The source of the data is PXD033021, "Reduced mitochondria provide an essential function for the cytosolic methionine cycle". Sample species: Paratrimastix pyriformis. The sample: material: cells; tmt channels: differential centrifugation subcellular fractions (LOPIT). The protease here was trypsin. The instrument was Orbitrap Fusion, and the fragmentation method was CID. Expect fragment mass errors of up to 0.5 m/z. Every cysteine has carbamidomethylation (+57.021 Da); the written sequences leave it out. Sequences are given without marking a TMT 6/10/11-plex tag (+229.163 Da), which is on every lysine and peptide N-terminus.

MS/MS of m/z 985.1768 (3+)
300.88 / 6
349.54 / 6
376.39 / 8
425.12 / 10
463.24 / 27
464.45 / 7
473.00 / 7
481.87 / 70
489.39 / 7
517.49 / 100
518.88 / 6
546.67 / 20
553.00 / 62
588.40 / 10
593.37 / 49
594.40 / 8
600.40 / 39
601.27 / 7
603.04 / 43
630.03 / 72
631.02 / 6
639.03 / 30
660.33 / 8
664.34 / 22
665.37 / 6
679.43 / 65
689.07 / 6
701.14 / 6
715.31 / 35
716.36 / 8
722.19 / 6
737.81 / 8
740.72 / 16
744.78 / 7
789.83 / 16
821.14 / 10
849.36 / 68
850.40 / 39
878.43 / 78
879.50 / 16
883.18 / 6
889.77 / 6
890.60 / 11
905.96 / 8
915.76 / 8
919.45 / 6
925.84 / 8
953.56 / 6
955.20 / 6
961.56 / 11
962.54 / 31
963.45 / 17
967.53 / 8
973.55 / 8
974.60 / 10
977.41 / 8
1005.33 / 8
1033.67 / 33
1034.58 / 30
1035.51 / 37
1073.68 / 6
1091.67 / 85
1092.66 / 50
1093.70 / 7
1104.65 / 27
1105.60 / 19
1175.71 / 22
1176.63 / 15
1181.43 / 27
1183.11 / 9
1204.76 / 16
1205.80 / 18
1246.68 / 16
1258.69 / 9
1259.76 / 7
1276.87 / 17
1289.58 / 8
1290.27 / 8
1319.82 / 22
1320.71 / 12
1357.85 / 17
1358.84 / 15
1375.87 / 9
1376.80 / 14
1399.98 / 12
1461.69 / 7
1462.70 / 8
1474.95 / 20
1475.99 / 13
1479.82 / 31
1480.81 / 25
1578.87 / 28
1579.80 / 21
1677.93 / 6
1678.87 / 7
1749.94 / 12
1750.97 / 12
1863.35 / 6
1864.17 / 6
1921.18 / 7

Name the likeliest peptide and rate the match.
TFDAGQIAAATVVCDIGGVYDHSK
Confidence: 99%

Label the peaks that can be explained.
300.88 = y3++, 376.39 = y1, 463.24 = y2, 481.87 = b7++, 489.39 = y6++, 553.00 = b9++, 593.37 = b3, 594.40 = b3 13C, 600.40 = y3, 601.27 = y3 13C, 603.04 = y9++, 639.03 = b11++, 660.33 = y10++, 664.34 = b4, 665.37 = b4 13C, 679.43 = b12-H2O++, 715.31 = y4, 716.36 = y4 13C, 740.72 = y11++, 789.83 = y12++, 849.36 = b6, 850.40 = b6 13C, 878.43 = y5, 879.50 = y5 13C, 925.84 = y15++, 962.54 = b7, 963.45 = b7 13C, 977.41 = y6, 1033.67 = b8, 1073.68 = y8-H2O, 1091.67 = y8, 1092.66 = y8 13C, 1104.65 = b9, 1105.60 = b9 13C, 1175.71 = b10, 1176.63 = b10 13C, 1181.43 = y21++, 1204.76 = y9, 1258.69 = b11-H2O, 1276.87 = b11, 1289.58 = b23++, 1319.82 = y10, 1320.71 = y10 13C, 1357.85 = b12-H2O, 1358.84 = b12-H2O 13C, 1375.87 = b12, 1461.69 = y11-H2O, 1462.70 = y11-NH3, 1474.95 = b13, 1475.99 = b13 13C, 1479.82 = y11, 1480.81 = y11 13C, 1578.87 = y12, 1579.80 = y12 13C, 1677.93 = y13, 1678.87 = y13 13C, 1749.94 = b15, 1750.97 = b15 13C, 1921.18 = y16